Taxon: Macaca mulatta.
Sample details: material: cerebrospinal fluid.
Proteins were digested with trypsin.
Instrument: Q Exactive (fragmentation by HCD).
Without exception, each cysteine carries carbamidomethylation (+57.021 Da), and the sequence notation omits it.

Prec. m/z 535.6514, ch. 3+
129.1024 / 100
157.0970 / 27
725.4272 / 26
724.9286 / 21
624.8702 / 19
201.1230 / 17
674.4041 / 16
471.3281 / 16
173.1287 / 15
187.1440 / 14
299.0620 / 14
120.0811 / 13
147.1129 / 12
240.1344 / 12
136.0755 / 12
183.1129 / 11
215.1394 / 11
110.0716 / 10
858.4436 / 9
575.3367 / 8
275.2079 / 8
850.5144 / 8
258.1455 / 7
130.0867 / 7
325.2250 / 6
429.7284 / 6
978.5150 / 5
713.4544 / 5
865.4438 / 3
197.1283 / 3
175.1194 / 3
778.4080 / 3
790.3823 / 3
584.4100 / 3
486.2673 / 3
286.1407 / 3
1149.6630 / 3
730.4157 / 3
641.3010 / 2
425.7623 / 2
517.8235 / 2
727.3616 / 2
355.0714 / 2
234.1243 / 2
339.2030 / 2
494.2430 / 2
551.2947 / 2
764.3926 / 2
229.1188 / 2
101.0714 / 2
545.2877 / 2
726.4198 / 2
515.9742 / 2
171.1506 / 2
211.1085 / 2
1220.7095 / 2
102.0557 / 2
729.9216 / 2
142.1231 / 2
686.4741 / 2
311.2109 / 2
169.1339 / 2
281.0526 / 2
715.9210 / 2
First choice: [+43.0058]-ITVVDALHEIPVKK
Assignment confidence: fairly high
Order not fixed by the main ion series: A6-L7, P11-V12
Matched peaks: 102.0557 imm E; 110.0716 imm H; 129.1024 a1; 130.0867 y1-NH3; 147.1129 y1; 157.0970 b1; 169.1339 int(PV-CO); 173.1287 int(TV-CO); 183.1129 int(TV-H2O); 197.1283 int(PV); 201.1230 int(TV); 240.1344 b2-H2O; 258.1455 b2; 275.2079 y2; 286.1407 int(VDA); 325.2250 int(PVK); 339.2030 b3-H2O; 425.7623 y7++; 471.3281 y4; 517.8235 y9++; 575.3367 y10++; 584.4100 y5; 624.8702 y11++; 674.4041 y12++; 713.4544 y6; 715.9210 y13-H2O++; 724.9286 y13++; 725.4272 y13++ iso1; 729.9216 b13++; 850.5144 y7; 1149.6630 y10